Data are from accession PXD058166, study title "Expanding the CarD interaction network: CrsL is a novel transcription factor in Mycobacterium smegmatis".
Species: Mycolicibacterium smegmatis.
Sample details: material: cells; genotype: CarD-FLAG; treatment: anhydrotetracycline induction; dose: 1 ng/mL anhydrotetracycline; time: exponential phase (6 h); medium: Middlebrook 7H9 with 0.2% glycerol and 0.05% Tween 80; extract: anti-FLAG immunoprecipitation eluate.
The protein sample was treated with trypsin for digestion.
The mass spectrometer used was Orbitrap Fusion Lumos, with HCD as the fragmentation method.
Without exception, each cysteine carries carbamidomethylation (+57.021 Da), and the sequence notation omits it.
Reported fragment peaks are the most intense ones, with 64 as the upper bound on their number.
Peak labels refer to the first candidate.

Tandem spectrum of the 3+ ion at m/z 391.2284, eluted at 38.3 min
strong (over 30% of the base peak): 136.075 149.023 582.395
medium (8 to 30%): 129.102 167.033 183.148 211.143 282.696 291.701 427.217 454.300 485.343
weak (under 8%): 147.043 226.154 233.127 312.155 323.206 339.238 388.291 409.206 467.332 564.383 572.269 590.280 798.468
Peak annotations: immonium Y (136.08); y5 (582.40); y5++ (291.70); y4 (485.34); internal PLTD (427.22); internal PL-CO (183.15); internal PL (211.14); y1-H2O (129.10); internal PK (226.15); internal PPK (323.21); a2 (233.13); internal PKL (339.24); y4-H2O (467.33); y3 (388.29); b5 (590.28); y7 (798.47); b5-H2O (572.27)
Match: YPLTDPPKLK - highly likely
Modified residues: none
Chemical formula: C56H90N12O15
Precursor error: -1.3 ppm
Intensity explained: 63%
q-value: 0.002
Protein match: UvrABC system protein A (uvrA, A0QYW4)
Location: 185-194
Taxon: Mycolicibacterium smegmatis
Observed mass: 1170.663 Da
Cleavage: one end was not made by the enzyme